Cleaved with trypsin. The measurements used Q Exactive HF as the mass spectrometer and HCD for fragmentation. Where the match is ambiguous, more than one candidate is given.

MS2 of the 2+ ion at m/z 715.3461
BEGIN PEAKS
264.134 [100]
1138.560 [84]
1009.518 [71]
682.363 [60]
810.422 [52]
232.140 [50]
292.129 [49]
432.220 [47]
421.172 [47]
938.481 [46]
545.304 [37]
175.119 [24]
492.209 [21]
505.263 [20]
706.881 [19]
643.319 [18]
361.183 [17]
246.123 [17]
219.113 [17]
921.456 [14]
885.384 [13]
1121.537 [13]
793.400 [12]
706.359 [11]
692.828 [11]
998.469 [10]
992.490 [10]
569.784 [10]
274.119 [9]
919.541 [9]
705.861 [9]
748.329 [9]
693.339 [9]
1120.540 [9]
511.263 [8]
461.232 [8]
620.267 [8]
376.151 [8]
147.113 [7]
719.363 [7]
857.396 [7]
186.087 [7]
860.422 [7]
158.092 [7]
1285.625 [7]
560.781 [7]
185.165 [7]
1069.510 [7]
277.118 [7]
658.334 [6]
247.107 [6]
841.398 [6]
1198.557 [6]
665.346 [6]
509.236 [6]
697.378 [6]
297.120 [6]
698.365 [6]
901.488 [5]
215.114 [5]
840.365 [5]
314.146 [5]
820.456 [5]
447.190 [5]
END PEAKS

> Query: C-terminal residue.
Residue: arginine (R).

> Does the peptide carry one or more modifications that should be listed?
Yes, list carbamidomethylation on the N-terminus.

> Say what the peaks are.
264.134 is a2, 1138.560 is y10, 1009.518 is y9, 682.363 is y6, 810.422 is y7, 232.140 is y2, 292.129 is b2, 432.220 is y4, 421.172 is b3, 938.481 is y8, 545.304 is y5, 175.119 is y1, 492.209 is b4, 505.263 is y9 2+, 643.319 is y11 2+, 361.183 is y3, 921.456 is y8-NH3, 885.384 is b7, 1121.537 is y10-NH3, 793.400 is y7-NH3, 998.469 is b8, 992.490 is y9-NH3, 569.784 is y10 2+, 274.119 is b2-H2O, 748.329 is b6, 1120.540 is y10-H2O, 461.232 is y8-NH3 2+, 620.267 is b5, 857.396 is a7, 158.092 is y1-NH3, 1285.625 is y11, 560.781 is y10-H2O 2+, 1069.510 is b9, 277.118 is internal FE, 1198.557 is b10, 215.114 is y2-NH3

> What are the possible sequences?
[Carbamidomethyl]-SFEAQQHLAEGR
Confidence in the match: 0.85
Other possibilities: something unlisted - 0.15

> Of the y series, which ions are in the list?
y1, y2, y3, y4, y5, y6, y7, y8, y9, y10 and y11.

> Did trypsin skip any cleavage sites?
It has none.